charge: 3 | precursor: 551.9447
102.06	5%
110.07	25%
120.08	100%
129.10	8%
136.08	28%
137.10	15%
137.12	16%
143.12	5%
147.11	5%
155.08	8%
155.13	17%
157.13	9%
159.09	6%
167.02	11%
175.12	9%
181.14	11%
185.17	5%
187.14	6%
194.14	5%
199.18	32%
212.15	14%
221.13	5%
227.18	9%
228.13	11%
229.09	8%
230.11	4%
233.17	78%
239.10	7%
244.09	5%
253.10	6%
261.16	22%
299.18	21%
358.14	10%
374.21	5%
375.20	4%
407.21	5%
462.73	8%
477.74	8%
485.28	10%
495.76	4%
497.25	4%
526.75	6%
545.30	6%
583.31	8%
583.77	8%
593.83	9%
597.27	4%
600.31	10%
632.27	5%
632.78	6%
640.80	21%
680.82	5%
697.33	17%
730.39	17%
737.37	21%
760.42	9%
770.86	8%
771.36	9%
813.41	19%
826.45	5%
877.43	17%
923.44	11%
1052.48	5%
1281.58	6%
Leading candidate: IFINNEWHDSVSGK[Label:13C(6)15N(2)]
Estimated probability: 0.99
Next best: -
Modified residues: a heavy SILAC label on K14
Mass error: +5.1 ppm
Measured neutral mass: 1652.812 Da
Identified fragments:
102.06 E immonium
110.07 H immonium
120.08 F immonium
137.12 y1-18
155.13 y1
159.09 W immonium
194.14 y2-18
212.15 y2
228.13 int IN
229.09 int NN
233.17 a2
244.09 int NE
253.10 int HD
261.16 b2
299.18 y3
358.14 int NNE
375.20 int FIN
485.28 y5
526.75 y9(2+)
583.77 y10(2+)
600.31 y6
632.27 y11-17(2+)
640.80 y11(2+)
697.33 y12(2+)
737.37 y7
770.86 y13(2+)
923.44 y8
1052.48 y9

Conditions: Sample origin: Homo sapiens. Experimental condition: strain: SNU-16; material: cells; health: stomach cancer; fraction: fraction 6. Proteolysis: trypsin. How were the spectra acquired? On Q Exactive, using HCD.